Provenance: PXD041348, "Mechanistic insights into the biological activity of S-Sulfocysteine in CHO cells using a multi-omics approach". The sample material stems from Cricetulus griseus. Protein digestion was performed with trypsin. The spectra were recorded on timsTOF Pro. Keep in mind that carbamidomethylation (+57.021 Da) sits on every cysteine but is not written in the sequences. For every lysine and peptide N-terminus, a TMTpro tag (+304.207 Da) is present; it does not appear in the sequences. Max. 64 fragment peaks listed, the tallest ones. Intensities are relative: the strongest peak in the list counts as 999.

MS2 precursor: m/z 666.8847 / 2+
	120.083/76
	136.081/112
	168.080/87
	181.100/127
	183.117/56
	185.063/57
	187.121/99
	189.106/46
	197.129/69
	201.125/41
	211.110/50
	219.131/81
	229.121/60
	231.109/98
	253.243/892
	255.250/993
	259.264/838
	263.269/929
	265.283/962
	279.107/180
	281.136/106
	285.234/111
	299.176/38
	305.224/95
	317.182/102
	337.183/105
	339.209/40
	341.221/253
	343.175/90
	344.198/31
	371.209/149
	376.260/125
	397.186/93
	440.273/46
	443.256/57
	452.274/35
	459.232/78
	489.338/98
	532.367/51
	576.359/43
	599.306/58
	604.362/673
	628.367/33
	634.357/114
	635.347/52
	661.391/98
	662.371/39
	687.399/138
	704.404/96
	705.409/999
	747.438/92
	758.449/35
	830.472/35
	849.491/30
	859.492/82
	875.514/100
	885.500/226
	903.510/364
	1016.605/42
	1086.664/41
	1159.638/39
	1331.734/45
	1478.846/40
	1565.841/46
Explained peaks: 317.182 y3+, 489.338 b2+, 604.362 b3+, 628.367 y6+, 687.399 b4-H2O+, 705.409 b4+, 875.514 a6+, 885.500 b6-H2O+, 903.510 b6+
First choice: ALDTPTLQGL
ID confidence: 98%
Molecular formula: C53[13C]7H102N12[15N]2O19; Monoisotopic mass: 1331.7621 Da; Error: -5.5 ppm; Matched intensity: 25%; Backbone bonds with an ion: 5 of 9; Neutral mass: 1331.755 Da; Order taken from the database: A1-L2, P5-T6, Q8-L10